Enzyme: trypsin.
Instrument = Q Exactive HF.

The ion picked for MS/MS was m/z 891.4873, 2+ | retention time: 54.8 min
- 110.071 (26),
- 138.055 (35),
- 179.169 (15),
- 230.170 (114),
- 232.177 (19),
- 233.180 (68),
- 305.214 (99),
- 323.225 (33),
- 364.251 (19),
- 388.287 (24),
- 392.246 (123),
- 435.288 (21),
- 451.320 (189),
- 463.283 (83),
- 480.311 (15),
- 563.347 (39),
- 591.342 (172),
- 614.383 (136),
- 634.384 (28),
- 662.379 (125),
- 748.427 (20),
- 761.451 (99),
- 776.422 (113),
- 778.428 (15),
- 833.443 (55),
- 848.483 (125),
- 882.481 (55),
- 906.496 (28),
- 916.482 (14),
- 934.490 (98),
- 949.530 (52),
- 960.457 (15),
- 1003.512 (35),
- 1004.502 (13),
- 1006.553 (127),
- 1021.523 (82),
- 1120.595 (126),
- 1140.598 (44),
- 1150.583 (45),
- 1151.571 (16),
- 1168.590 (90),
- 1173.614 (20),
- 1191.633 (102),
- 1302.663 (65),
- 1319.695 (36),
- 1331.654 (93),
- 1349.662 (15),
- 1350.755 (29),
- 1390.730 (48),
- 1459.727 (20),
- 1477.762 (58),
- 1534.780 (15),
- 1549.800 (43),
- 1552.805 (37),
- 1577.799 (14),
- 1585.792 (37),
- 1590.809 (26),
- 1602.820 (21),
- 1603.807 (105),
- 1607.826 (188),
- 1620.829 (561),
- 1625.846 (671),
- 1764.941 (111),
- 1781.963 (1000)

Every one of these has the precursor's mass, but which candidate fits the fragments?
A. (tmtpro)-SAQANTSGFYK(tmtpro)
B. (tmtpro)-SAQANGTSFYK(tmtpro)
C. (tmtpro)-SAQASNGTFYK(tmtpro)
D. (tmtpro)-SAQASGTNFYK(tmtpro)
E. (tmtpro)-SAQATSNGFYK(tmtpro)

B, namely (tmtpro)-SAQANGTSFYK(tmtpro).

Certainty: firm
Ions assigned: {"y1+ +K(tmtpro)": 451.320, "y2+ +Y": 614.383, "y3+ +F": 761.451, "y4+ +S": 848.483, "y5+ +T": 949.530, "y6+ +G": 1006.553, "y7+ +N": 1120.595, "y8+ +A": 1191.633, "y9+ +Q": 1319.695, "y10+ +A": 1390.730, "b1+ +(tmtpro)-S": 392.246, "b2+ +A": 463.283, "b3+ +Q": 591.342, "b4+ +A": 662.379, "b5+ +N": 776.422, "b6+ +G": 833.443, "b7+ +T": 934.490, "b8+ +S": 1021.523, "b9+ +F": 1168.590, "b10+ +Y": 1331.654, "y8-H2O+": 1173.614, "y9-NH3+": 1302.663, "b7-H2O+": 916.482, "b8-H2O+": 1003.512, "b8-NH3+": 1004.502, "b9-H2O+": 1150.583, "b9-NH3+": 1151.571, "a1+": 364.251, "a2+": 435.288, "a3+": 563.347, "a4+": 634.384, "a5+": 748.427, "a7+": 906.496, "a9+": 1140.598, "p-H2O++": 882.481, "p+": 1781.963, "cleaved tag": 305.214}